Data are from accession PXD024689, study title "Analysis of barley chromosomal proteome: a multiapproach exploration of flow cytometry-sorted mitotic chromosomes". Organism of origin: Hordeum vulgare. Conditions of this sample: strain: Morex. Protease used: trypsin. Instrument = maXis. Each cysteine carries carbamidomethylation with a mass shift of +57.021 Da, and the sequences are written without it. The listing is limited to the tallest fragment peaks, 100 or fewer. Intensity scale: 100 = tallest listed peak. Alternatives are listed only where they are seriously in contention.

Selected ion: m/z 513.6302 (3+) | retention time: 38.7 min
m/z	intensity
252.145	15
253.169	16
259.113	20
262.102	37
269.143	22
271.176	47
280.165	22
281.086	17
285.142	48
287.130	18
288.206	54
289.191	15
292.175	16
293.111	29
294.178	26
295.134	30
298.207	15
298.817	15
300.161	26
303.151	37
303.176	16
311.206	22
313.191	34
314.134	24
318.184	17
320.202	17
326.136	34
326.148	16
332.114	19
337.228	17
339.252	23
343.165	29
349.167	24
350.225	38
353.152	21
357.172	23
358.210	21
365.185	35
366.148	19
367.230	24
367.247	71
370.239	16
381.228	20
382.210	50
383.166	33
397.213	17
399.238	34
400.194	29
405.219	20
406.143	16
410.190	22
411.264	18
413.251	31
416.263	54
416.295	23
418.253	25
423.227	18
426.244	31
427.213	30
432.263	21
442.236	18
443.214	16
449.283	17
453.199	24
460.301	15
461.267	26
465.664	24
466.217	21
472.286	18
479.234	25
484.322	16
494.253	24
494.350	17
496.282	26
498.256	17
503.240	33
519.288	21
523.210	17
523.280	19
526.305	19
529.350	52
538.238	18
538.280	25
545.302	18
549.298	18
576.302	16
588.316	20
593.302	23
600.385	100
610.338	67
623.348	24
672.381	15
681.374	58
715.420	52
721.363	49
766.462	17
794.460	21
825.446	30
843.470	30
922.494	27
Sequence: SLEPLRQDALQLR
Assignment confidence: 0.99
Not ruled out: nothing close
Chemical formula: C66H115N21O21 | Theoretical neutral mass: 1537.8576 Da | Bonds covered: 7 of 12 | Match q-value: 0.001 | Organism: Hordeum vulgare | Neutral mass: 1537.869 Da
Assigned peaks: y2 (288.206); y3 (416.263); y4 (529.350); y5 (600.385); y6 (715.420); y6(2+) (358.210); y7 (843.470); b4 (427.213); y2-NH3 (271.176); y3-NH3 (399.238); y7-H2O (825.446)